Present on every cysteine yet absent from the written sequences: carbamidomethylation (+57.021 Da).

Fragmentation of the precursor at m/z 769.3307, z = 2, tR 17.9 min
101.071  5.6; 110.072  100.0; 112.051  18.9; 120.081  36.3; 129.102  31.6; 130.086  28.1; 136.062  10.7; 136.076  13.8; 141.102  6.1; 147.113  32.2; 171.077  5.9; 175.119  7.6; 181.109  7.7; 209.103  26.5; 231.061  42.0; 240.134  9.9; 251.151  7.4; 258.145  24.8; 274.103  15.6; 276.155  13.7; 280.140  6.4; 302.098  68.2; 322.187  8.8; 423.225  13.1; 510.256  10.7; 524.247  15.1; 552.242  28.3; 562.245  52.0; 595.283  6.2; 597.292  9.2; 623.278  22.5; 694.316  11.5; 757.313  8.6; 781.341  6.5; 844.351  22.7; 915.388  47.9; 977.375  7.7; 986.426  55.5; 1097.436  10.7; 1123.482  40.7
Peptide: DDAIHAASCSSFEK
Probability correct: 0.99
Molecular formula: C63H96N18O25S
Precursor mass error: -3.0 ppm
Source protein: Uncharacterized protein (A1356_08255, A0A291INB9)
Neutral mass: 1536.647 Da
Peak labels:
101.071  5.6 "?"; 110.072  100.0 "imm(H)"; 112.051  18.9 "?"; 120.081  36.3 "imm(F)"; 129.102  31.6 "y1-H2O"; 130.086  28.1 "y1-NH3"; 136.062  10.7 "?"; 136.076  13.8 "?"; 141.102  6.1 "?"; 147.113  32.2 "y1"; 171.077  5.9 "?"; 175.119  7.6 "?"; 181.109  7.7 "internal HA-CO"; 209.103  26.5 "internal HA"; 231.061  42.0 "b2"; 240.134  9.9 "?"; 251.151  7.4 "internal IH"; 258.145  24.8 "y2-H2O"; 274.103  15.6 "a3"; 276.155  13.7 "y2"; 280.140  6.4 "internal HAA"; 302.098  68.2 "b3"; 322.187  8.8 "internal AIH"; 423.225  13.1 "y3"; 510.256  10.7 "y4"; 524.247  15.1 "a5"; 552.242  28.3 "b5"; 562.245  52.0 "y10 2+"; 595.283  6.2 "a6"; 597.292  9.2 "y5"; 623.278  22.5 "b6"; 694.316  11.5 "b7"; 757.313  8.6 "y6"; 781.341  6.5 "b8"; 844.351  22.7 "y7"; 915.388  47.9 "y8"; 977.375  7.7 "?"; 986.426  55.5 "y9"; 1097.436  10.7 "b11-H2O"; 1123.482  40.7 "y10"

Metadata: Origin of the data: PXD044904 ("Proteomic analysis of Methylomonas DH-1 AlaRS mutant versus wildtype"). Sample organism: Methylomonas sp. Experimental condition: strain: DH-1; material: cells; medium: nitrate mineral salts medium with 20% methane. Digestion: trypsin. Acquisition: HCD on Q Exactive Plus.